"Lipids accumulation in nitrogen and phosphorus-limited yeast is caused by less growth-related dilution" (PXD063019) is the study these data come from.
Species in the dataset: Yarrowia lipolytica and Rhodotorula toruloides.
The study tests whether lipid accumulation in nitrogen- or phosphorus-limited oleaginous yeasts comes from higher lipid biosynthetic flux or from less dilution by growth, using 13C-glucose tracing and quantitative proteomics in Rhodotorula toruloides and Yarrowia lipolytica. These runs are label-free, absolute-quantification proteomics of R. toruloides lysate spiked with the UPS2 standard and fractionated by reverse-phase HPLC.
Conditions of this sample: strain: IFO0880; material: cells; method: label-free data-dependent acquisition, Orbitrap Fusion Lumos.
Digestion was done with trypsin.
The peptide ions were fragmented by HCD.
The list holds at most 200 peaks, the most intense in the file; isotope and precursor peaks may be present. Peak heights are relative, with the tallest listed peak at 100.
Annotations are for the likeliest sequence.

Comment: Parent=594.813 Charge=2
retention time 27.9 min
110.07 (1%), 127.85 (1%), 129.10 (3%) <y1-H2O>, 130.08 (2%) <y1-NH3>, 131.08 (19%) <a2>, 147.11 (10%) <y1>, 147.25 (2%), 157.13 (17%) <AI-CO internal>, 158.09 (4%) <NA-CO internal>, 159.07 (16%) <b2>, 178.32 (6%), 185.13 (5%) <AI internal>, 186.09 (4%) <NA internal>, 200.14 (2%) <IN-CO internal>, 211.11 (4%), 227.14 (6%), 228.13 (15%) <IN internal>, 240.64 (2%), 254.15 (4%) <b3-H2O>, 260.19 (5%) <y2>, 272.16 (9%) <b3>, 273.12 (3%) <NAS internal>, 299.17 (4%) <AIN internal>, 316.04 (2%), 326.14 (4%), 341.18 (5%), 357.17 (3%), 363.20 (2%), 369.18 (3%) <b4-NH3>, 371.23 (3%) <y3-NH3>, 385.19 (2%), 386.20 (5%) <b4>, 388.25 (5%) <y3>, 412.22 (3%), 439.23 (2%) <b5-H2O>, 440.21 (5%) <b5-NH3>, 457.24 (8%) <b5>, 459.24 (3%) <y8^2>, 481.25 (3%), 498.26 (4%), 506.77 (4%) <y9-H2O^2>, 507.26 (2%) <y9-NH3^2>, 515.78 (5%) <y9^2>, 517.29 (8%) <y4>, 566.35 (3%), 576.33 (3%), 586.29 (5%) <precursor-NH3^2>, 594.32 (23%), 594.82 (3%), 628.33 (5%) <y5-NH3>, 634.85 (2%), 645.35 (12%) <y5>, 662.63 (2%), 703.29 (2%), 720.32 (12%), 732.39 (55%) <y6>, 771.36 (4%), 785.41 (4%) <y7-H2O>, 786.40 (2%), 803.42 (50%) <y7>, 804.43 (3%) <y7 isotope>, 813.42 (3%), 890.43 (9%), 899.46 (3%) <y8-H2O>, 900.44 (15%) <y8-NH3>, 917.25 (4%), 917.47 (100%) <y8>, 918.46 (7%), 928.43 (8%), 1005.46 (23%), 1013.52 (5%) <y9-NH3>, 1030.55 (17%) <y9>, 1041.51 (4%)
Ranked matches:
1. SAINASQEQLK	very strong
Chemical formula: C49H85N15O19
Monoisotopic mass: 1187.6146 Da
Bond coverage: 9 of 10
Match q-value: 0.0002
Precursor neutral mass: 1187.611 Da
Residues the ladder does not order: S1-A2